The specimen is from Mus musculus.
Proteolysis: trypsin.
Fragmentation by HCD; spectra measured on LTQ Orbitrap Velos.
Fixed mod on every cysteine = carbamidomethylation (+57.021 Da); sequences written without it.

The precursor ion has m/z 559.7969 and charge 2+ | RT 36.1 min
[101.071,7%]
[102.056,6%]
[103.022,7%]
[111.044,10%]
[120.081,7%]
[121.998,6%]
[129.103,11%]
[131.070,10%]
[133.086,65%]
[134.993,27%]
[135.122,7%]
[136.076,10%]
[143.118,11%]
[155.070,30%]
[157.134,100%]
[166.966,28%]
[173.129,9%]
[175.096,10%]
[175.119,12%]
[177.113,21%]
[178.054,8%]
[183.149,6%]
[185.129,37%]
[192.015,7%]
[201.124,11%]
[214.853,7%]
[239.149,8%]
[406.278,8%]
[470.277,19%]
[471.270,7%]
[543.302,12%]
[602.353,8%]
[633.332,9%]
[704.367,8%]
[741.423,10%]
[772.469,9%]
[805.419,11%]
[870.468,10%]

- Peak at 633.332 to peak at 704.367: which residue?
  The interval measures 71.035 and matches alanine (A), residue mass 71.037.

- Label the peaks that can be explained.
  m/z 157.134: a2
m/z 185.129: b2
m/z 470.277: y4
m/z 805.419: y7
m/z 870.468: y8-CH4SO
m/z 741.423: y7-CH4SO
m/z 136.076: imm. Y
m/z 633.332: y5
m/z 704.367: y6
m/z 135.122: y1-H2O
m/z 102.056: imm. E

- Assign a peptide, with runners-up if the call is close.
  AIETAYAM[+15.9949]VK[+6.0201] (prob. 99%)

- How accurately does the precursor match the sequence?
  By calculation the m/z is 559.7965, which means an error of +0.7 ppm.

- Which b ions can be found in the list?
  b2.